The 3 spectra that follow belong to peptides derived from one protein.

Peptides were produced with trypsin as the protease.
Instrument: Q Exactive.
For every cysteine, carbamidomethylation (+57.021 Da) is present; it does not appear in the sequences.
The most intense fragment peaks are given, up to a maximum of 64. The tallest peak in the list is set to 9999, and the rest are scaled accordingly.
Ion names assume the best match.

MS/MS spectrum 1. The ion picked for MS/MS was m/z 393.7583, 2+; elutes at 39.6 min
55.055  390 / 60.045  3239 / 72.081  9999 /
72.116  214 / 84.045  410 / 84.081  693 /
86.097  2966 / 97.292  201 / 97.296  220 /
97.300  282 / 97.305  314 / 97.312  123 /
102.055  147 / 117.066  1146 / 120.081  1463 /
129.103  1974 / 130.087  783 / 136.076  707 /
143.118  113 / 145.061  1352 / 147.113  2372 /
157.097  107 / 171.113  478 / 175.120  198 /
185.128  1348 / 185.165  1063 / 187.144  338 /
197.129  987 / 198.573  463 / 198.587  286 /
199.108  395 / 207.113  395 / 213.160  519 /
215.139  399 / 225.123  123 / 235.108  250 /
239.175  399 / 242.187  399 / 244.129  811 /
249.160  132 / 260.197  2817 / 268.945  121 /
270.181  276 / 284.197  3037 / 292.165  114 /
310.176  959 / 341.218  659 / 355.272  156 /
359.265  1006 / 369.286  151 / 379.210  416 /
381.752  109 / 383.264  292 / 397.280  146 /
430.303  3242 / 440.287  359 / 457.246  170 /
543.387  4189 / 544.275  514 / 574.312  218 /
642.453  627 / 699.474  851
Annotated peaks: {"60.05": "a1", "72.08": "immonium V", "84.08": "immonium K-NH3", "86.10": "immonium L/I", "117.07": "a2", "129.10": "y1-H2O", "130.09": "y1-NH3", "143.12": "AV-CO internal", "145.06": "b2", "147.11": "y1", "157.10": "GV internal", "171.11": "AV internal", "185.13": "IA internal", "185.17": "VI-CO internal", "213.16": "VI internal", "242.19": "y2-H2O", "244.13": "b3", "260.20": "y2", "270.18": "GVI internal", "284.20": "VIA internal", "341.22": "GVIA internal", "359.27": "y3", "383.26": "VIAV internal", "397.28": "IAVL internal", "430.30": "y4", "543.39": "y5", "642.45": "y6", "699.47": "y7"}
Ranking:
1. SGVIAVLK (0.99)

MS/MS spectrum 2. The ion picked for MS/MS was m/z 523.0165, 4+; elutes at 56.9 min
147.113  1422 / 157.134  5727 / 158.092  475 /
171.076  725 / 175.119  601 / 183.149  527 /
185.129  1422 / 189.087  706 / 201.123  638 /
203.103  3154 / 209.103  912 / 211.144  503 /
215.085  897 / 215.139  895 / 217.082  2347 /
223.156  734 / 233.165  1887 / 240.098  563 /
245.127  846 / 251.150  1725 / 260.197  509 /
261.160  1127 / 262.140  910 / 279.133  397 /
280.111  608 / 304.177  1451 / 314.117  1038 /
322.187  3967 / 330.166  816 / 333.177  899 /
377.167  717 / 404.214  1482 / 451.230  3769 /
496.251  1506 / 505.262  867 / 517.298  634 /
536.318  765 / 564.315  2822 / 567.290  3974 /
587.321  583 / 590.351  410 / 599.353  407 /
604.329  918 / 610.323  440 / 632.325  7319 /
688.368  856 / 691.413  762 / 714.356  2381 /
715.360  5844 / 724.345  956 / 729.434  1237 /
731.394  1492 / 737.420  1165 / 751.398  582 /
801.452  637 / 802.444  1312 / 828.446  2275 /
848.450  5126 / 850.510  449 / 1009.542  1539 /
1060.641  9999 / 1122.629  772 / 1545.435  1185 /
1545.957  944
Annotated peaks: {"147.11": "y1", "189.09": "y3 2+", "223.16": "a2", "251.15": "b2", "262.14": "y2", "304.18": "b3-H2O", "322.19": "b3", "377.17": "y3", "451.23": "b4", "505.26": "y4", "536.32": "a5", "564.32": "b5", "587.32": "PFVKD internal", "604.33": "y5", "724.35": "b6", "751.40": "y6", "848.45": "y7"}
Ranking:
1. HLAEICFLEQPFVKDDK (0.99)

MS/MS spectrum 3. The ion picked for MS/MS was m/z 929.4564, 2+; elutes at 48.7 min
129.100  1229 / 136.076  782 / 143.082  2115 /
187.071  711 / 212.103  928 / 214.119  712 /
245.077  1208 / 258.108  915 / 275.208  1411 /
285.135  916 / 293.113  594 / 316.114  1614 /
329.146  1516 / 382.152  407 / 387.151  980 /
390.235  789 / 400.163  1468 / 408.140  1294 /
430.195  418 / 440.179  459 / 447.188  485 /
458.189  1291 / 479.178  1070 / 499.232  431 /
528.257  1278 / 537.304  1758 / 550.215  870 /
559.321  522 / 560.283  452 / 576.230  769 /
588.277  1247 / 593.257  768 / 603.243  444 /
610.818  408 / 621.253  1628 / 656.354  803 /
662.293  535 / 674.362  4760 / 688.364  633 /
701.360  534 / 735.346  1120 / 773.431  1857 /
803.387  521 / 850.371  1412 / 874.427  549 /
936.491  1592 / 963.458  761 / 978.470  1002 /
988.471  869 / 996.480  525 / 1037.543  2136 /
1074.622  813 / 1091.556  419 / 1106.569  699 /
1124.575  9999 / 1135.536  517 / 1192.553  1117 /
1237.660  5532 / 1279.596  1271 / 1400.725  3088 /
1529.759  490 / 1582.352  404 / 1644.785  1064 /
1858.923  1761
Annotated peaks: {"136.08": "immonium Y", "143.08": "b2", "187.07": "AD internal", "214.12": "b3", "245.08": "DE internal", "258.11": "AAD internal", "275.21": "y2", "285.14": "HF internal", "293.11": "EY internal", "316.11": "ADE internal", "329.15": "b4", "387.15": "AADE internal", "390.24": "y3", "400.16": "HFD internal", "408.14": "DEY internal", "430.20": "a5", "440.18": "b5-H2O", "458.19": "b5", "479.18": "ADEY internal", "499.23": "VHFD internal", "528.26": "HFDK internal", "537.30": "y4", "593.26": "a6", "603.24": "b6-H2O", "610.82": "y10-NH3 2+", "621.25": "b6", "656.35": "y5-H2O", "674.36": "y5", "773.43": "y6", "936.49": "y7", "1037.54": "y8", "1106.57": "y9-H2O", "1124.58": "y9", "1237.66": "y10", "1400.73": "y11", "1529.76": "y12", "1644.79": "y13"}
Ranking:
1. AAADEYISTYVHFDKK (0.99)
Likely also present: SAPNIKEPITGGSGSISGFNADEANNLK [z=3] - y5 559.32, y6 688.36, y7 803.39, y8 874.43, y9 988.47, y10 1135.54, y11 1192.55, y12 1279.60

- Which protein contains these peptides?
  Elongation factor Ts (tsf, A0A0B7GS02, Treponema phagedenis).

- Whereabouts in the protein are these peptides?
  AAADEYISTYVHFDKK (136-151), SGVIAVLK (152-159), HLAEICFLEQPFVKDDK (232-248).

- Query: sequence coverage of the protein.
  Of the 279 residues in the protein, the peptides cover 41, or 15%.